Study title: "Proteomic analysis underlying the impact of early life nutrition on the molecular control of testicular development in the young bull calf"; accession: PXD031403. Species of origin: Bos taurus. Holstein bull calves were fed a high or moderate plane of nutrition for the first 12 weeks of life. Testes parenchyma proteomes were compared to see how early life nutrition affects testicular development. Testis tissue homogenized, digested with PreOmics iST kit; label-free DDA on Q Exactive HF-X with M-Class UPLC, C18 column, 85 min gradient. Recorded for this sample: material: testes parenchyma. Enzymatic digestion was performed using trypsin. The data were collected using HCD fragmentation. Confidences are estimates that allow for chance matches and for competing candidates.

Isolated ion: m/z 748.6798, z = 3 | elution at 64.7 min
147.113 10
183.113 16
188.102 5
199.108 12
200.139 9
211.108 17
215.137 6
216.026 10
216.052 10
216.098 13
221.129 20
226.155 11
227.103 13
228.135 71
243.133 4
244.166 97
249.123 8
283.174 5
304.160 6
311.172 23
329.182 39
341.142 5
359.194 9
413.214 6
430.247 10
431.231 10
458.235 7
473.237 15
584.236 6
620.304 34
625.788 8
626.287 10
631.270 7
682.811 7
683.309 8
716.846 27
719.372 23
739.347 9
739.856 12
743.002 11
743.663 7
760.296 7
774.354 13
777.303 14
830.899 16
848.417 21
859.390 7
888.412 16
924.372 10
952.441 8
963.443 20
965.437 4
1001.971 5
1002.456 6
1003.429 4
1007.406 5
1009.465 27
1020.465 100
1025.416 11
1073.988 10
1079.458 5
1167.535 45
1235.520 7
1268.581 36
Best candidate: PENQDIDWGALEGETREER
P(correct): 0.90
Formula: C93H142N28O37
Monoisotopic mass: 2243.0091 Da
Intensity explained: 17%
Bonds covered: 8 of 18
Protein: Lymphocyte cytosolic protein 1 (LCP1, A0A3Q1LSN0)
Residues: 389-407
Taxon: Bos taurus
Precursor neutral mass: 2243.018 Da
Order not shown by the fragments: W8-E17, E18-R19
Annotated peaks:
m/z 199.108: a2
m/z 227.103: b2
m/z 304.160: y2
m/z 341.142: b3
m/z 584.236: b5
m/z 716.846: y12²⁺
m/z 743.002: precursor-NH3³⁺
m/z 774.354: y13²⁺
m/z 830.899: y14²⁺
m/z 859.390: y7-NH3
m/z 888.412: y15²⁺
m/z 952.441: y16²⁺
m/z 1009.465: y17²⁺
m/z 1073.988: y18²⁺